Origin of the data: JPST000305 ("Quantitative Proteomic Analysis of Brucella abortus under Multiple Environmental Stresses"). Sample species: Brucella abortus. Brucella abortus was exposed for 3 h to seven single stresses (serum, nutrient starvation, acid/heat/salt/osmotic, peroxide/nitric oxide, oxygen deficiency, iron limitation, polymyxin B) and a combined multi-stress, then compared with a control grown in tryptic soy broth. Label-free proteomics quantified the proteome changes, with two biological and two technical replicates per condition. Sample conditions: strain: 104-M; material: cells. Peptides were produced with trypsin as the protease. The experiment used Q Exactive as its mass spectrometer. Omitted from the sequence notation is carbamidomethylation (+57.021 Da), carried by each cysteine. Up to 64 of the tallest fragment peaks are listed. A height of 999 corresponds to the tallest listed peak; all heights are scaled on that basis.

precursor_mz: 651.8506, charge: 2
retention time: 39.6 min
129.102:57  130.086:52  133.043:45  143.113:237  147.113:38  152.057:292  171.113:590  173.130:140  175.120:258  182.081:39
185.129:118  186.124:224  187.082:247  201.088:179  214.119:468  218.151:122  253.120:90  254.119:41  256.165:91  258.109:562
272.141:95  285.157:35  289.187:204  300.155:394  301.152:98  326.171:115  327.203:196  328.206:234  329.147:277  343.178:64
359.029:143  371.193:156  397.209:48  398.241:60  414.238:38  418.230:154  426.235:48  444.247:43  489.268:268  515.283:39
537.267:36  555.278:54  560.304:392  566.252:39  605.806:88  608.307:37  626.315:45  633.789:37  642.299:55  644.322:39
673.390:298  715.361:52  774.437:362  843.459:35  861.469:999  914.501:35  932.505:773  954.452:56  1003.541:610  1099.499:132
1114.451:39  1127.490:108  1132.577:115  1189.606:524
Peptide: IGEAASTLAAEAAK (99%)
PTMs: none
Formula: C55H95N15O21
Monoisotopic mass: 1301.6827 Da
Mass error: +3.0 ppm
Cleavages seen: 13 of 13
Protein match: Kinesin (BruAb1_1029, Q57DA5)
Residues: 879-892
Order not shown by the fragments: none
Fragment ions: 129.102: y1-H2O | 130.086: y1-NH3 | 147.113: y1 | 171.113: b2 | 185.129: LA internal | 201.088: EA internal | 218.151: y2 | 256.165: LAA internal | 258.109: GEA internal | 289.187: y3 | 300.155: b3 | 329.147: GEAA internal | 371.193: b4 | 418.230: y4 | 489.268: y5 | 560.304: y6 | 673.390: y7 | 774.437: y8 | 843.459: y9-H2O | 861.469: y9 | 914.501: y10-H2O | 932.505: y10 | 1003.541: y11 | 1132.577: y12 | 1189.606: y13